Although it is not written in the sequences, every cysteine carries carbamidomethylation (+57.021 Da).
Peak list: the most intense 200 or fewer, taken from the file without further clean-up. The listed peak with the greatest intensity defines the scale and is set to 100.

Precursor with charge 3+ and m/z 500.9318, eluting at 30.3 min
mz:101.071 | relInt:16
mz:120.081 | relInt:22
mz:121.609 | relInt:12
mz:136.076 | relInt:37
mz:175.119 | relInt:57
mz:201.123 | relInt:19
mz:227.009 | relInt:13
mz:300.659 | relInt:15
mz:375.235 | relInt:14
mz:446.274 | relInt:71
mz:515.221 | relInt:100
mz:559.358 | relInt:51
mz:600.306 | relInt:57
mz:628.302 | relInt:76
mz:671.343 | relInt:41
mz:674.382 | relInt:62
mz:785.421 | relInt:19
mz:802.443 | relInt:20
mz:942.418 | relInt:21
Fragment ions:
y1 175.119
y3 375.235
y4 446.274
y5 559.358
y6 674.382
y7 802.443
b4 515.221
b5 628.302
b8 942.418
y7-NH3 785.421
TV internal 201.123
imm(Q) 101.071
Top hit: ERDNLAQDLATVR (firm, 99%)
Modifications: none | Chemical formula: C61H105N21O23 | Monoisotopic mass: 1499.7692 Da | Error: +2.9 ppm | Share of listed intensity explained: 73% | Bonds covered: 8 of 12 | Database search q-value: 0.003 | Protein: Glial fibrillary acidic protein (GFAP, P14136) | Organism: Homo sapiens | Order not fixed by the main ion series: E1-N4, T11-V12

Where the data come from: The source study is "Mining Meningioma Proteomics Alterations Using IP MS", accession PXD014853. The sample was prepared from Homo sapiens. Sample details: material: brain tumor tissue lysate; treatment: immunoprecipitation with anti-ANXA2 antibody; extract: ANXA2 immunoprecipitate, SDS-PAGE separated. Enzymatic digestion was performed using trypsin. Tandem mass spectra were obtained on Q Exactive by means of HCD fragmentation.